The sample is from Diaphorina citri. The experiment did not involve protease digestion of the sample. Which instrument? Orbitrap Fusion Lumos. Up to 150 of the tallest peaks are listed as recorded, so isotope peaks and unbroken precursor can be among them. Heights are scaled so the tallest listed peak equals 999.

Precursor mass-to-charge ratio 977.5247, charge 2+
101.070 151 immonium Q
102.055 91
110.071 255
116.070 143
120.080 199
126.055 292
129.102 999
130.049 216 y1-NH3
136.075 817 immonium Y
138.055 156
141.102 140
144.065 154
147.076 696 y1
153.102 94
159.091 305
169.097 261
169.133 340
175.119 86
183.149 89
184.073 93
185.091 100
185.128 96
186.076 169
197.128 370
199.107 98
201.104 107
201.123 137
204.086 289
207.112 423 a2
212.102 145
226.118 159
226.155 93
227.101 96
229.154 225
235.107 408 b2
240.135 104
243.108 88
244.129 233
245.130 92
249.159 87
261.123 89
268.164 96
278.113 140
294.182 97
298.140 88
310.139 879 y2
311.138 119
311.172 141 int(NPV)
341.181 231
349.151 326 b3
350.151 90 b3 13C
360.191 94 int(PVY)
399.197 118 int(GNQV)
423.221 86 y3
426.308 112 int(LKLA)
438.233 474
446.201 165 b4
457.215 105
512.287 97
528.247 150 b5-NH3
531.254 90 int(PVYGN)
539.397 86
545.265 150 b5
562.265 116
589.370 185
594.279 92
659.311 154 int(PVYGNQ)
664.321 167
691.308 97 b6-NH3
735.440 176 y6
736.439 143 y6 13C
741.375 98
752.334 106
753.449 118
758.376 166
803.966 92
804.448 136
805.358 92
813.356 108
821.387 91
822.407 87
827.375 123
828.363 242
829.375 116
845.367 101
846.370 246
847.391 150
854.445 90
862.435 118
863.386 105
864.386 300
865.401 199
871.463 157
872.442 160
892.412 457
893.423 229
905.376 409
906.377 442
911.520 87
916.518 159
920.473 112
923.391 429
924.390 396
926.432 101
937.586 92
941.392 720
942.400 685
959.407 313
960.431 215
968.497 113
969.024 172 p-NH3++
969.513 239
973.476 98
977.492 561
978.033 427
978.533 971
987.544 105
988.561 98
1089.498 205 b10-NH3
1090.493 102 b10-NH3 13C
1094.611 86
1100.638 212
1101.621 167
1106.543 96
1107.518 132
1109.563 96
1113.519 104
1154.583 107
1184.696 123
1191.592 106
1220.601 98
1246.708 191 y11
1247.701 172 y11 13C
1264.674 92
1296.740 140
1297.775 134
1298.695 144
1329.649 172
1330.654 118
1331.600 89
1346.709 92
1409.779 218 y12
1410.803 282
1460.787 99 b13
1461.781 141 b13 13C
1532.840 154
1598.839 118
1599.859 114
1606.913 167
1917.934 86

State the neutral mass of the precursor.
That works out to 1953.035 Da: (m/z − 1.00728) × 2.

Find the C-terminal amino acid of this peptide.
Glutamine [Q].

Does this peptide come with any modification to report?
No, none.

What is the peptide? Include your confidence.
#1 AYNPVYGNQVLKLALYQ, 99%